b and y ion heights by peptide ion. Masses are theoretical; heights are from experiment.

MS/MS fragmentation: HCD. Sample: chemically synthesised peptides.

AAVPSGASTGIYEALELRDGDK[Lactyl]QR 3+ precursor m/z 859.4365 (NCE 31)
143.081, int 268 [b2]
175.119, int 185 [y1]
242.150, int 195 [b3]
339.203, int 34 [b4]
483.256, int 43 [b6]
503.294, int 202 [y3]
530.281, int 91 [y8²⁺]
554.293, int 34 [b7]
594.802, int 13 [y9²⁺]
618.321, int 17 [y4]
641.325, int 17 [b8]
651.344, int 22 [y10²⁺]
675.342, int 115 [y5]
686.863, int 19 [y11²⁺]
751.384, int 56 [y12²⁺]
790.369, int 63 [y6]
832.916, int 168 [y13²⁺]
889.458, int 86 [y14²⁺]
917.968, int 232 [y15²⁺]
951.484, int 14 [b19²⁺]
968.492, int 170 [y16²⁺]
1012.008, int 346 [y17²⁺]
1037.508, int 6 [b21²⁺]
1047.527, int 108 [y18²⁺]
1059.554, int 28 [y8]
1075.542, int 4 [b12]
1076.037, int 362 [y19²⁺]
1119.553, int 466 [y20²⁺]
1137.566, int 20 [b22²⁺]
1168.080, int 1000 [y21²⁺]
1201.595, int 13 [b23²⁺]
1204.584, int 4 [b13]
1217.614, int 35 [y22²⁺]
1275.622, int 17 [b14]
1301.681, int 17 [y10]
1372.718, int 11 [y11]

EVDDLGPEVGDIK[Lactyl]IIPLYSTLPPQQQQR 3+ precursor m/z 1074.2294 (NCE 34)
175.119, int 33 [y1]
229.118, int 18 [b2]
303.178, int 10 [y2]
344.145, int 14 [b3]
392.707, int 38 [y6²⁺]
431.236, int 16 [y3]
441.233, int 186 [y7²⁺]
459.172, int 30 [b4]
559.295, int 22 [y4]
572.256, int 29 [b5]
629.278, int 22 [b6]
687.353, int 16 [y5]
720.349, int 14 [b13²⁺]
726.330, int 19 [b7]
778.415, int 6 [y13²⁺]
784.406, int 78 [y6]
855.373, int 26 [b8]
881.459, int 1000 [y7]
954.441, int 52 [b9]
994.543, int 69 [y8]
1011.463, int 14 [b10]
1095.591, int 52 [y9]
1126.490, int 19 [b11]
1182.623, int 79 [y10]
1239.574, int 34 [b12]
1331.697, int 6 [b24²⁺]
1345.686, int 45 [y11]
1439.690, int 31 [b13]
1458.770, int 10 [y12]
1459.755, int 8 [b26²⁺]
1552.774, int 22 [b14]
1555.823, int 166 [y13]
1665.858, int 14 [b15]
1668.907, int 15 [y14]

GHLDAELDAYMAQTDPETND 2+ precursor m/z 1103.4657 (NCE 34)
195.088, int 305 [b2]
248.088, int 192 [y2]
308.172, int 231 [b3]
349.135, int 305 [y3]
423.199, int 199 [b4]
494.236, int 172 [b5]
575.231, int 1000 [y5]
623.278, int 395 [b6]
690.258, int 96 [y6]
736.362, int 194 [b7]
851.389, int 354 [b8]
922.427, int 576 [b9]
1085.490, int 602 [b10]
1216.530, int 285 [b11]
1287.567, int 225 [b12]
1415.626, int 88 [b13]
1516.674, int 58 [b14]
1631.701, int 117 [b15]

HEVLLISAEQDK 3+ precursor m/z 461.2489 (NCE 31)
134.058, int 1 [b2²⁺]
147.113, int 122 [y1]
260.124, int 11 [y4²⁺]
262.140, int 322 [y2]
267.109, int 271 [b2]
295.643, int 12 [y5²⁺]
296.676, int 6 [b5²⁺]
339.159, int 51 [y6²⁺]
353.218, int 3 [b6²⁺]
366.177, int 292 [b3]
390.198, int 140 [y3]
395.701, int 16 [y7²⁺]
396.734, int 23 [b7²⁺]
479.261, int 778 [b4]
519.241, int 266 [y4]
590.278, int 311 [y5]
592.345, int 791 [b5]
677.310, int 1000 [y6]
705.429, int 104 [b6]
790.394, int 112 [y7]
792.461, int 4 [b7]
863.499, int 4 [b8]
903.478, int 6 [y8]

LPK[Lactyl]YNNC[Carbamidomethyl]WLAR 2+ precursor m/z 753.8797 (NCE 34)
175.119, int 1000 [y1]
211.144, int 271 [b2]
246.156, int 451 [y2]
359.240, int 331 [y3]
411.260, int 953 [b3]
545.319, int 269 [y4]
574.324, int 85 [b4]

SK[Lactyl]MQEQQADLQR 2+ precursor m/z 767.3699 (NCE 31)
175.119, int 208 [y1]
288.155, int 1000 [b2]
303.178, int 138 [y2]
365.696, int 5 [y6²⁺]
416.262, int 252 [y3]
419.196, int 277 [b3]
429.725, int 2 [y7²⁺]
531.289, int 191 [y4]
547.254, int 56 [b4]
558.276, int 9 [y9²⁺]
602.326, int 267 [y5]
616.285, int 5 [b10²⁺]
623.796, int 32 [y10²⁺]
676.297, int 50 [b5]
723.854, int 15 [y11²⁺]
730.384, int 219 [y6]
804.356, int 15 [b6]
858.443, int 300 [y7]
932.414, int 7 [b7]
987.485, int 397 [y8]
1003.451, int 1 [b8]
1115.544, int 348 [y9]
1118.478, int 5 [b9]
1231.562, int 10 [b10]
1246.584, int 581 [y10]
1359.621, int 2 [b11]